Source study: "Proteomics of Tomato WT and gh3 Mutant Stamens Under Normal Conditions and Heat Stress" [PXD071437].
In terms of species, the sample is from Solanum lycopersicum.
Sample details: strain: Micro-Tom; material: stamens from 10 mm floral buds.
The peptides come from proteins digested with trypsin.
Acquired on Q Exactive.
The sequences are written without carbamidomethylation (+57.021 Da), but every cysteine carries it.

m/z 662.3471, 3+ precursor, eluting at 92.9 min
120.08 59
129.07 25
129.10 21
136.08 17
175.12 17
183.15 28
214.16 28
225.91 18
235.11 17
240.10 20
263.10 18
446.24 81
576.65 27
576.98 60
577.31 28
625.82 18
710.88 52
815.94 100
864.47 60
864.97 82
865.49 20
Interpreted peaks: y1 175.12, y8 2+ 446.24, y11 2+ 625.82, y13 2+ 710.88, y15 2+ 815.94, y16 2+ 864.47, y16 3+ 576.65, b2-H2O 240.10, internal DF-CO 235.11, internal DF 263.10, immonium F 120.08, y16 2+ 13C 864.97
Match: EQPPLAVLMDFGSTRPAR
Probability: 90%
Elemental formula: C87H141N25O26S
Monoisotopic mass: 1984.0200 Da
Precursor mass error: -0.3 ppm
Bonds covered: 6 of 17
Neutral mass: 1984.019 Da